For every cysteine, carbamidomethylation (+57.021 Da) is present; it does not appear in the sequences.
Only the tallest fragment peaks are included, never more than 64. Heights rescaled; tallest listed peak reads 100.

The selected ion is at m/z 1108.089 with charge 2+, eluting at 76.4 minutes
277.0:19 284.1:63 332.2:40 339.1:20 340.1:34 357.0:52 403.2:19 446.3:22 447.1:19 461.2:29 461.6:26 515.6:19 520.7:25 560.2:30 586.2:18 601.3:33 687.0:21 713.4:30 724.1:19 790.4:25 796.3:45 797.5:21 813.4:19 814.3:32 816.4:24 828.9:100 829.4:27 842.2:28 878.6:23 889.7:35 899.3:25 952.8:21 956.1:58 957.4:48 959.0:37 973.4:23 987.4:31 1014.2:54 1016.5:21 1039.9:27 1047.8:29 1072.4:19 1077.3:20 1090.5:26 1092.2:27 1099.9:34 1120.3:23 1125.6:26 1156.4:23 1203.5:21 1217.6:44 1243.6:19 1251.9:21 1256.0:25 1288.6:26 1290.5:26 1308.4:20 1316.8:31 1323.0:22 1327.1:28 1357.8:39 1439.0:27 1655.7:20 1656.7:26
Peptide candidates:
  ALVFEPELVLM(ox)DEPLGALDK | 90%
Modifications: oxidation on M11
Monoisotopic mass: 2214.1494 Da
Backbone bonds with an ion: 8 of 19
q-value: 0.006
Residues the ladder does not order: L2-V3, F4-E5, P6-L8, L10-M11, D12-E13, P14-G16, A17-K20
Peak annotations: y15²⁺ = 828.9; b3 = 284.1; y9 = 957.4; y11 = 1217.6; parent-NH3²⁺ = 1099.9; y12 = 1316.8; y7 = 713.4; b5 = 560.2; y15 13C = 1656.7; y4 = 446.3; y15 = 1655.7; y19²⁺ = 1072.4; a4 = 403.2

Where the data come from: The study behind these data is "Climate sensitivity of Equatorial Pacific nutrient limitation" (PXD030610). Recorded for this sample: organism: marine plankton community; material: filtered near-surface seawater particles. The protein sample was treated with trypsin for digestion. Measurements were performed with Orbitrap Fusion as the instrument. Fragment tolerance: 0.5 m/z.